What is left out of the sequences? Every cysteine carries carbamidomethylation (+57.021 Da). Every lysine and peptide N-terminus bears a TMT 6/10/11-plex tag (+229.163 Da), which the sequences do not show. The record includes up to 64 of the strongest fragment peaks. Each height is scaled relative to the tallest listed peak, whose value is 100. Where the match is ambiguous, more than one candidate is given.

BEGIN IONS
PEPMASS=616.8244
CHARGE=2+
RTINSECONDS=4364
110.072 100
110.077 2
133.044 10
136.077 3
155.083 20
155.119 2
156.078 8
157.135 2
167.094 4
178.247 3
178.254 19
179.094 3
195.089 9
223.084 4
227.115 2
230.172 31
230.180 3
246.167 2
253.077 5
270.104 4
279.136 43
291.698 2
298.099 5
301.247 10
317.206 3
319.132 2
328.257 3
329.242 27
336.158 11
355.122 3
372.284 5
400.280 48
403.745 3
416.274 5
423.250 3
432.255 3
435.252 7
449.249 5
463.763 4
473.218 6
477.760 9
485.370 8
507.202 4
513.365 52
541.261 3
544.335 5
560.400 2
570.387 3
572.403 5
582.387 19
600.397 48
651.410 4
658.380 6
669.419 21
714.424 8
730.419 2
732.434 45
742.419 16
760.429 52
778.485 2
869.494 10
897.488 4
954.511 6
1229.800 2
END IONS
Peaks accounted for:
110.072,immonium H
133.044,immonium C(cam)
136.077,immonium Y
155.083,internal GP
167.094,internal HG-CO
195.089,internal HG
230.172,intact tag
270.104,internal CH-CO
279.136,y2
298.099,internal CH
301.247,a1
329.242,b1
336.158,y3
355.122,internal CHG
372.284,a2
400.280,b2
449.249,b6++
473.218,y4
477.760,b7++
485.370,a3
513.365,b3
572.403,a4
582.387,b4-H2O
600.397,b4
732.434,a5
742.419,b5-H2O
760.429,b5
869.494,a6
897.488,b6
954.511,b7
Interpretation: VALSCHGPY 0.99
Formula: C52[13C]4H86N13[15N]O15S | Calculated monoisotopic mass: 1231.6222 Da | Precursor error: +9.7 ppm | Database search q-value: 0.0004 | From protein: Xylose isomerase domain protein TIM barrel (Dhaf_3723, B8FRH9) | Measured neutral mass: 1231.634 Da | Termini: one end was not made by the enzyme

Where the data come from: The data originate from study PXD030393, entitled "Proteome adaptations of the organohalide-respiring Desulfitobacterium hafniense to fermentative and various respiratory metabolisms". Sampled organism(s): Desulfitobacterium hafniense DCB-2. Experimental condition: strain: DCB-2; material: cells; extract: OFF-Gel peptide fraction; fraction: 10. The digesting enzyme was trypsin. Acquisition details: instrument Orbitrap Fusion Lumos, fragmentation HCD.